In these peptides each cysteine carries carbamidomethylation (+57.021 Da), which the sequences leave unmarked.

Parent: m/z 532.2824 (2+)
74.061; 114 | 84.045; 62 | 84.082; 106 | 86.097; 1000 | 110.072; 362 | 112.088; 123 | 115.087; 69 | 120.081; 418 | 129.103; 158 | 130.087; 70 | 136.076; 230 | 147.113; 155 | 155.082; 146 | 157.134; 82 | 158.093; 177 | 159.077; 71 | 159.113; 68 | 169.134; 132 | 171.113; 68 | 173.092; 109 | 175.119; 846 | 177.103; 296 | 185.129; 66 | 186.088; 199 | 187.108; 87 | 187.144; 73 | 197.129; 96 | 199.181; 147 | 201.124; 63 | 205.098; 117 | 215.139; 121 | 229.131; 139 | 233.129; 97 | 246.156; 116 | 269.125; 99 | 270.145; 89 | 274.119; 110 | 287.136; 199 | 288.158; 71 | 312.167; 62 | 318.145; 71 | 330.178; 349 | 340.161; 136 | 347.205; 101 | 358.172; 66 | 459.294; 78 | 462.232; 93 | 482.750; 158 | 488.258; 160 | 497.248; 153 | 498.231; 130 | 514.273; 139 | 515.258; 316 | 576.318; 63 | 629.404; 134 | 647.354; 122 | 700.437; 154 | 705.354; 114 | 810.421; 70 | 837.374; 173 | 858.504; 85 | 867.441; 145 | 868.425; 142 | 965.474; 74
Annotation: y1+ = 147.113; y6+ = 576.318; y7+ = 647.354; y8+ = 810.421; y9+ = 867.441; y10++ = 482.750; b2+ = 197.129; y1-H2O+ = 129.103; y1-NH3+ = 130.087; y2-NH3+ = 201.124; a2+ = 169.134; internal PGY = 318.145; imm. K-NH3 = 84.082; imm. L/I = 86.097; imm. Y = 136.076
Candidates, best first:
- VPGYAGLGMAK (0.90)
Modified residues: none
Monoisotopic mass: 1062.5532 Da
Explained intensity: 26%
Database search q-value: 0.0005
Protein match: Enoyl-[acyl-carrier-protein] reductase (NADPH) FabL (fabL1, A0ABY3YTR7)
Measured neutral mass: 1062.550 Da
Order not shown by the fragments: G6-A10

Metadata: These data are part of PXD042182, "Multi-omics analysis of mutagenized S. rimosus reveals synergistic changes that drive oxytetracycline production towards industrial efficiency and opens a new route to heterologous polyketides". The sample was sourced from Streptomyces rimosus subsp. rimosus. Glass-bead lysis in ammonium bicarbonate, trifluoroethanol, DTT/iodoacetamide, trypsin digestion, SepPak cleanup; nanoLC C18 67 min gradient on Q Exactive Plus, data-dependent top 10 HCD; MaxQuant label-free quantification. Recorded for this sample: material: cells. Digestion: trypsin. Charge deconvolution was applied to those fragments whose charge was readable.